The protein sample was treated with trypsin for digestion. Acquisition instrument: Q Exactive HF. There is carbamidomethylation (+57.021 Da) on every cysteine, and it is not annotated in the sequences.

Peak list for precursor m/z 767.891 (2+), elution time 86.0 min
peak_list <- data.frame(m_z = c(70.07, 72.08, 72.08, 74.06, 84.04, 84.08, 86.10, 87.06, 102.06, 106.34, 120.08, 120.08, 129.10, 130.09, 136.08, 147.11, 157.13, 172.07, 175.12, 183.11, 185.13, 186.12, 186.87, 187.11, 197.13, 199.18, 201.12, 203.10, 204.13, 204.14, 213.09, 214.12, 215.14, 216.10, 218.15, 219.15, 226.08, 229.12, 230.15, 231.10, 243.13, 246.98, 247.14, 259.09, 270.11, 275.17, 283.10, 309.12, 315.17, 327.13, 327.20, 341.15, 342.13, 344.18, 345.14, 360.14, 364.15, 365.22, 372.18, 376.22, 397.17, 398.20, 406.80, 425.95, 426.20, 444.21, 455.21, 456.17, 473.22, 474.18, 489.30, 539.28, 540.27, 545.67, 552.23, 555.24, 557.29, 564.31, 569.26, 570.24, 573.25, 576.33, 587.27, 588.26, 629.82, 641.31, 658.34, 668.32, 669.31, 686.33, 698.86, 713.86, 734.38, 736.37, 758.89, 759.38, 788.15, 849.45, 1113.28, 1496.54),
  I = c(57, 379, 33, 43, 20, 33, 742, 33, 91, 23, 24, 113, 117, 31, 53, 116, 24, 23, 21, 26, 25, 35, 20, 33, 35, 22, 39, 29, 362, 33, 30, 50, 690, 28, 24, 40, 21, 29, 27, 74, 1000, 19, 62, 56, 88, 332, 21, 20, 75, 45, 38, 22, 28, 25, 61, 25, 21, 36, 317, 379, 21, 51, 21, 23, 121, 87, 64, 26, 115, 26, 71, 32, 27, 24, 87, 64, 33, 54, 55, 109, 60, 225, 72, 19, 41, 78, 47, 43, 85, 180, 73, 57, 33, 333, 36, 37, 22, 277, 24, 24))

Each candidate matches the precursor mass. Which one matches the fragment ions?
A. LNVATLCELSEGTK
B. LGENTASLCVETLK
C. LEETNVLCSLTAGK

Select C (LEETNVLCSLTAGK). b and y ions matched in the spectrum: 2 for A, 1 for B and 13 for C.

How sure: confident
What each peak is: 72.08 = immonium V, 74.06 = immonium T, 84.04 = immonium E-H2O, 84.08 = immonium K-NH3, 86.10 = immonium L/I, 87.06 = immonium N, 102.06 = immonium E, 129.10 = y1-H2O, 130.09 = y1-NH3, 147.11 = y1, 183.11 = SL-H2O internal, 186.12 = y2-H2O, 187.11 = y2-NH3, 201.12 = SL internal, 203.10 = ET-CO internal, 204.13 = y2, 213.09 = ET-H2O internal, 214.12 = NV internal, 215.14 = a2, 216.10 = TN internal, 231.10 = ET internal, 243.13 = b2, 259.09 = EE internal, 275.17 = y3, 315.17 = TNV internal, 327.13 = ETN-H2O internal, 327.20 = NVL internal, 342.13 = EET-H2O internal, 344.18 = a3, 345.14 = ETN internal, 360.14 = EET internal, 372.18 = b3, 376.22 = y4, 444.21 = ETNV internal, 455.21 = b4-H2O, 473.22 = b4, 474.18 = EETN internal, 489.30 = y5, 569.26 = b5-H2O, 570.24 = b5-NH3, 576.33 = y6, 587.27 = b5, 658.34 = a6, 668.32 = b6-H2O, 669.31 = b6-NH3, 686.33 = b6, 736.37 = y7, 758.89 = parent-H2O++, 759.38 = parent-NH3++, 849.45 = y8